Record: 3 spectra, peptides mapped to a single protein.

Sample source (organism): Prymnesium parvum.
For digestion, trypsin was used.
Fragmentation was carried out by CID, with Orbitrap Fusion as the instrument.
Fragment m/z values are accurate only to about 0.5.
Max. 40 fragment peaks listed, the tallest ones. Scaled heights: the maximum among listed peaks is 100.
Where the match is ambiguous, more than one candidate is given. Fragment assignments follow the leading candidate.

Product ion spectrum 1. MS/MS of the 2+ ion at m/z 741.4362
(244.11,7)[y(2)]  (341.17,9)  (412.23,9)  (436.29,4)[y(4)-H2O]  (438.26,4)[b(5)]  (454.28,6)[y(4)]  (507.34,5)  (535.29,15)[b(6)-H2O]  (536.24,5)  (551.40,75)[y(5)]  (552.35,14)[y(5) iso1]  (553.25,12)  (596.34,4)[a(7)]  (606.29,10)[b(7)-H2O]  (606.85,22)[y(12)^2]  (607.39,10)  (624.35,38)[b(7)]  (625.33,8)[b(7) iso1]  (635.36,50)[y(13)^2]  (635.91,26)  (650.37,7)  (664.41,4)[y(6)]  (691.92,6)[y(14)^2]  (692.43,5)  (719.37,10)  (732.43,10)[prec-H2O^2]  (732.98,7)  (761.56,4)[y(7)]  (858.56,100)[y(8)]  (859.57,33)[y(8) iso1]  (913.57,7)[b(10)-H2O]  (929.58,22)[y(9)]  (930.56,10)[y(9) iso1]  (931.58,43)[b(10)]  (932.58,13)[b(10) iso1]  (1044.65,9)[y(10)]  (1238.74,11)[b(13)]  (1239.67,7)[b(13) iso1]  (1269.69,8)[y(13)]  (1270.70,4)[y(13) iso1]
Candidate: VLGPADAPPLPPLPK
Confidence: confident

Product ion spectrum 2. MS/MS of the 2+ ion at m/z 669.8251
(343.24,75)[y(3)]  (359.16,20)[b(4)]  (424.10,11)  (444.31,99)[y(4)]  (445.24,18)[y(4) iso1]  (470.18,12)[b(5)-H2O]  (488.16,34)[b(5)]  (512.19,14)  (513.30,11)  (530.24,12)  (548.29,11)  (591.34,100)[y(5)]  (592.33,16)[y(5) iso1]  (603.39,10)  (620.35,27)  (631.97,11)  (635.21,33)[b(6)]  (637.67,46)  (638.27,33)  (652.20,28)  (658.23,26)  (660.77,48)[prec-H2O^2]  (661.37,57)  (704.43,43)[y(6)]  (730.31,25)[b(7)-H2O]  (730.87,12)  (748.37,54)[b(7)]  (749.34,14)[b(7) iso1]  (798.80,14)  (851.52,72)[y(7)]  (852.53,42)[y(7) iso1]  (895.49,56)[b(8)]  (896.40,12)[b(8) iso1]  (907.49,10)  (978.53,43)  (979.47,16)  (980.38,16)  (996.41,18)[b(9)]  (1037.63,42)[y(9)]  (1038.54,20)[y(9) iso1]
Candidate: GPM[+15.9949]GEFIFTPAR
Confidence: confident

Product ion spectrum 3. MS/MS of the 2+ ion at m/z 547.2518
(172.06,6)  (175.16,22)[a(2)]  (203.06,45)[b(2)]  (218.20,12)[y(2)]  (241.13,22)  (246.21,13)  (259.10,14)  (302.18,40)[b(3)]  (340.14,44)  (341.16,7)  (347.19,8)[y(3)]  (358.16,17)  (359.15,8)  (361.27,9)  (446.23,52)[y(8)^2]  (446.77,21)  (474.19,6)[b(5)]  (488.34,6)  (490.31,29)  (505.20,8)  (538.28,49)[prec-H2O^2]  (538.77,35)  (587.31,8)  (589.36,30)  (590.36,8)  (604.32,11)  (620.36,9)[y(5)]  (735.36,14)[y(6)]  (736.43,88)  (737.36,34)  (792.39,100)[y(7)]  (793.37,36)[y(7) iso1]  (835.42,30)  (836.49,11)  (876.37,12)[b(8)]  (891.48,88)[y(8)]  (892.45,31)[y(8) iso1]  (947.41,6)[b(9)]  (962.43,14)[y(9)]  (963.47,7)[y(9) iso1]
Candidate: MAVGDC[+57.0215]IEAK
Confidence: confident

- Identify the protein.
  Nitrate reductase (AB1Y20_022761, A0AB34JHZ0).

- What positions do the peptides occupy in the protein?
  VLGPADAPPLPPLPK (471-485), MAVGDCIEAK (685-694), GPMGEFIFTPAR (695-706).

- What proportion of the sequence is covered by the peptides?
  37 of 848 residues, which is 4%.